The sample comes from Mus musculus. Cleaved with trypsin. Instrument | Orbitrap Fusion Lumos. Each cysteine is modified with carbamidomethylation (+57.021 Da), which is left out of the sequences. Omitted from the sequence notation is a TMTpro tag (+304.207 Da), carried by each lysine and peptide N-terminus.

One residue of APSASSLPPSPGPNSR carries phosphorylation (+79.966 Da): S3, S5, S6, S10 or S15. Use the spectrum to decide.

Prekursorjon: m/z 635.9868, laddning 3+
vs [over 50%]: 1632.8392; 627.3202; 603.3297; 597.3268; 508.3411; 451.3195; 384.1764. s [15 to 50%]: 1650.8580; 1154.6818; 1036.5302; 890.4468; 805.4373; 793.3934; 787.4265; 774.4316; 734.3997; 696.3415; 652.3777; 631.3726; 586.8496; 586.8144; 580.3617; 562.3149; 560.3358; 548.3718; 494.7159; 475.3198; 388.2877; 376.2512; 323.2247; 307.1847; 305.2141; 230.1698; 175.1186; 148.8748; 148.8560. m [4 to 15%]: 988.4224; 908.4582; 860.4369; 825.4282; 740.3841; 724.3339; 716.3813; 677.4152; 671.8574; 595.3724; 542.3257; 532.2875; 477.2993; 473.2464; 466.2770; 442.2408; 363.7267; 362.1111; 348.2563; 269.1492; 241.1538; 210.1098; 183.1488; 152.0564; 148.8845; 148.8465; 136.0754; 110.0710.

The peptide is APSASSLPPS[+79.9663]PGPNSR; the site is S10. S10 accounts for y9++ at 494.7159, b6 at 805.4373 and y9 at 988.4224, which S6 cannot do. For y9++ at 494.7159, b6 at 805.4373 and y9 at 988.4224, S10 gives a match and placement on S5 gives none. Supporting ion data: y4 at 473.2464 and y6 at 627.3202. Fit: S10, not S15.

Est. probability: 99%
Peak annotations: p-H3PO4+++ = 603.3297 | y6 = 627.3202 | b1 = 376.2512 | cleaved tag = 305.2141 | b6-H2O = 787.4265 | y9-H3PO4 = 890.4468 | y9++ = 494.7159 | b6 = 805.4373 | y8-H3PO4 = 793.3934 | b3 = 560.3358 | y7-H3PO4 = 696.3415 | y1 = 175.1186 | b4 = 631.3726 | y9 = 988.4224 | b3-H2O = 542.3257 | PPS[+79.9663] internal = 362.1111 | y4 = 473.2464 | a1 = 348.2563